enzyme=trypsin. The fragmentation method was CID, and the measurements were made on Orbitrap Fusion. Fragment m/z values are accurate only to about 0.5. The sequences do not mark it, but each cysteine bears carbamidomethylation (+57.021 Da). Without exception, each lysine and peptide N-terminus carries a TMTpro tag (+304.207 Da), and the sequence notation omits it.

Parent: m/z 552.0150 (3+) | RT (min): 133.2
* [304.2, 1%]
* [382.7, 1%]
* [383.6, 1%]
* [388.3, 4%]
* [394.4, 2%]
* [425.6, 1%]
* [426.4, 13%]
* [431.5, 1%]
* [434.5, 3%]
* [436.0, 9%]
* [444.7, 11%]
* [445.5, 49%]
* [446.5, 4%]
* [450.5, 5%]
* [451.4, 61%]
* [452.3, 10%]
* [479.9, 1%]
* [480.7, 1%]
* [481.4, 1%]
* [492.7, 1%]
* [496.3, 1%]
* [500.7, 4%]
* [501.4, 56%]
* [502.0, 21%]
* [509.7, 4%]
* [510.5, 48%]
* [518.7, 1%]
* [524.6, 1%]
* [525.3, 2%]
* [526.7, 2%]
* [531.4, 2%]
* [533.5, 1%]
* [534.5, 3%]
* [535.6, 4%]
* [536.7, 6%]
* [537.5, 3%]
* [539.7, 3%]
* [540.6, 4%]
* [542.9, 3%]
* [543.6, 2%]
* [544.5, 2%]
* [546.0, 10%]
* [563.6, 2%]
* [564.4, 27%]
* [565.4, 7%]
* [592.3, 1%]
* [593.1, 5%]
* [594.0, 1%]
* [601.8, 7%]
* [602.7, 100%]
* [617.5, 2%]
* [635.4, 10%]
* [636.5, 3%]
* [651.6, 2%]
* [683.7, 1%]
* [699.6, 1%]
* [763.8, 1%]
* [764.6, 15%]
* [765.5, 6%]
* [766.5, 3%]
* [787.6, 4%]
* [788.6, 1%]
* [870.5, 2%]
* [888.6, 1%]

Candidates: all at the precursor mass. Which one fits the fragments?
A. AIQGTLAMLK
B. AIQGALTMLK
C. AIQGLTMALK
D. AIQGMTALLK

C

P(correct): 98%
Peak assignments: 451.4 y1, 564.4 y2, 635.4 y3, 787.6 b5, 394.4 b5^2, 444.7 b6^2, 510.5 b7^2, 546.0 b8^2, 602.7 b9^2, 436.0 b6-H2O^2, 501.4 b7-H2O^2, 452.3 y1 iso1, 565.4 y2 iso1, 636.5 y3 iso1, 788.6 b5 iso1